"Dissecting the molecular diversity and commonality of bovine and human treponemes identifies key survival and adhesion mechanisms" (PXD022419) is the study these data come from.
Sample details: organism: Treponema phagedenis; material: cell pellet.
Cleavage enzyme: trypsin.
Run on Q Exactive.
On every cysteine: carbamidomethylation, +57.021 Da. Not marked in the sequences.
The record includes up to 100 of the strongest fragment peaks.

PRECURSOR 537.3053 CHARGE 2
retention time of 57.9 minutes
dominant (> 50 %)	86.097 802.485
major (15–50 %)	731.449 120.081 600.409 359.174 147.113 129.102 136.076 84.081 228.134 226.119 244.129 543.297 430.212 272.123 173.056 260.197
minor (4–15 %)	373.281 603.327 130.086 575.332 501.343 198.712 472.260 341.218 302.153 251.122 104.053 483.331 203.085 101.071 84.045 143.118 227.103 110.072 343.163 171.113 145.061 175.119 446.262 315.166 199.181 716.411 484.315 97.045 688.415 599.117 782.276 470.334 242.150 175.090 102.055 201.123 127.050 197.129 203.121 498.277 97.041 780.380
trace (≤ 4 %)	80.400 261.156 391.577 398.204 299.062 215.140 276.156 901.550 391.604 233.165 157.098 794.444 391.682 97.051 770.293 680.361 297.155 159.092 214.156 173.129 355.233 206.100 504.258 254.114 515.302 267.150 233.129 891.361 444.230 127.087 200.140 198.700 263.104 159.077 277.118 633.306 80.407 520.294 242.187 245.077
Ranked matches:
1. DGVAMVQIIK, 0.99
PTMs: none; Calculated mass: 1072.5951 Da; Intensity explained: 65%; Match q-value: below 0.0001; Order not shown by the fragments: D1-G2
Assignments: 147.113 is y1; 260.197 is y2; 373.281 is y3; 501.343 is y4; 600.409 is y5; 731.449 is y6; 802.485 is y7; 901.550 is y8; 173.056 is b2; 272.123 is b3; 343.163 is b4; 129.102 is y1-H2O; 130.086 is y1-NH3; 242.187 is y2-H2O; 483.331 is y4-H2O; 484.315 is y4-NH3; 254.114 is b3-H2O; 145.061 is a2; 244.129 is a3; 315.166 is a4; 143.118 is int. VA-CO; 157.098 is int. GV; 171.113 is int. VA; 175.090 is int. AM-CO; 200.140 is int. VQ-CO; 203.085 is int. AM; 214.156 is int. QI-CO; 228.134 is int. VQ; 242.150 is int. QI; 302.153 is int. VAM; 341.218 is int. VQI; 355.233 is int. QII; 359.174 is int. MVQ; 430.212 is int. AMVQ; 472.260 is int. MVQI; 84.045 is imm. Q-NH3; 84.081 is imm. K-NH3; 86.097 is imm. L/I; 101.071 is imm. Q; 104.053 is imm. M